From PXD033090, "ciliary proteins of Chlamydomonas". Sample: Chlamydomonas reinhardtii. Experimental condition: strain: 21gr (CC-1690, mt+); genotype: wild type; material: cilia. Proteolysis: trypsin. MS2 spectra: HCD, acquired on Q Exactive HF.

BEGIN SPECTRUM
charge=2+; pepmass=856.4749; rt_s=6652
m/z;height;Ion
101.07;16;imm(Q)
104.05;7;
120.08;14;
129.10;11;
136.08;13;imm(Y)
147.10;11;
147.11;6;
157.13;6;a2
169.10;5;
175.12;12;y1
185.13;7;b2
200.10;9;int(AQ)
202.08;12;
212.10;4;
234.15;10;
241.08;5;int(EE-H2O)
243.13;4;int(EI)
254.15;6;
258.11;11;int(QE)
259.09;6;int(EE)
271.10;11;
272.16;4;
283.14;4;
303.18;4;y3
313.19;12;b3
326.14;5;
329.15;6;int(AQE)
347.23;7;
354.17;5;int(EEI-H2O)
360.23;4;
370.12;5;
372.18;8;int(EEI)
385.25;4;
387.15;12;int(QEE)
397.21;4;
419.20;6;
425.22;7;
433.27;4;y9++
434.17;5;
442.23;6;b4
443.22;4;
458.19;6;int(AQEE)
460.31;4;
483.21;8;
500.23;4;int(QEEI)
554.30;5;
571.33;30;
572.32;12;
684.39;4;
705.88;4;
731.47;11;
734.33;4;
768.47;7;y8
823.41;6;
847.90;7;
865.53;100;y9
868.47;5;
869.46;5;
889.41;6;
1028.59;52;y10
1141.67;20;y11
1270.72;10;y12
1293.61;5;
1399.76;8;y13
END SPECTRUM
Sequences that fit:
1. LAQEEIYPPVAVVAGR: very high
PTMs: none
Theoretical neutral mass: 1710.9305 Da
Mass error: +2.8 ppm
Matched intensity: 57%
Cleavages seen: 9 of 15
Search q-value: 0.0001
Protein match: Spermatogenesis-associated protein 17 (CHLRE_11g482300v5, A0A2K3D8V0)
Protein positions: 303-318
Neutral mass: 1710.935 Da
Residues the ladder does not order: L1-A2, P9-V13, A14-G15